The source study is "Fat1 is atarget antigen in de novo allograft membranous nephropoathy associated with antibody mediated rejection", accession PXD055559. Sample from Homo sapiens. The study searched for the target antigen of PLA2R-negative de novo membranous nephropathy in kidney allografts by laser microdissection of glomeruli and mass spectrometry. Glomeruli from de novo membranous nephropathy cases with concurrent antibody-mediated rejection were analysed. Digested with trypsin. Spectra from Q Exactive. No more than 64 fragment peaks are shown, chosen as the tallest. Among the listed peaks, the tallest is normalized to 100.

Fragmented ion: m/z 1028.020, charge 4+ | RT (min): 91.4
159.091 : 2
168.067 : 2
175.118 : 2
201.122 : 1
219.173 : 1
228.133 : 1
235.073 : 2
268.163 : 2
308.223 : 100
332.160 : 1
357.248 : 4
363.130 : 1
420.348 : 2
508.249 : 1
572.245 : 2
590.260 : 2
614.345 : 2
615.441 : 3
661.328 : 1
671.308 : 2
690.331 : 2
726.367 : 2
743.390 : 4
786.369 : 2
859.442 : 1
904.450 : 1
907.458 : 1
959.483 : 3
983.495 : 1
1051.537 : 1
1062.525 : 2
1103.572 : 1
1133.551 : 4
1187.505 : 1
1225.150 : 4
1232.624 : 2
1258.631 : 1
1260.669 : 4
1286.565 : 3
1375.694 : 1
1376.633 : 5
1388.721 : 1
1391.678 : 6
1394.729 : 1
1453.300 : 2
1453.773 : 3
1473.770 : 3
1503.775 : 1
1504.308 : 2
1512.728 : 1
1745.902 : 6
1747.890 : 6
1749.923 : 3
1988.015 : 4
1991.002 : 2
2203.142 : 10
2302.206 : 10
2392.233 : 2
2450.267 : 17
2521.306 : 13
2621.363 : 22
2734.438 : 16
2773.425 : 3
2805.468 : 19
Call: SM[Oxidation]QGGLVGNDETVALTAFVTIALHH[Carbamidomethyl]GLAVFQDEGAEPLK
How sure: 20%
Also possible: SM[Oxidation]QGGLVGNDETVALTAFVTIALH[Carbamidomethyl]HGLAVFQDEGAEPLK (20%); none of these (60%)
The site of the modification is ambiguous.
Labelled peaks for the leading candidate: int GGL (228.13), b2 (235.07), y3 (357.25), b3 (363.13), b6-H2O (572.25), b6 (590.26), y6 (614.35), b7-H2O (671.31), y7-NH3 (726.37), y7 (743.39), y17++ (959.48), y19++ (1051.54), y10 (1133.55), b12-H2O (1187.51), y22++ (1225.15), y11 (1232.62), y23++ (1260.67), b13-H2O (1286.57), b27-H2O++ (1394.73), y14 (1473.77), y20 (2203.14), y21 (2302.21), y24 (2621.36), y25 (2734.44), y26 (2805.47)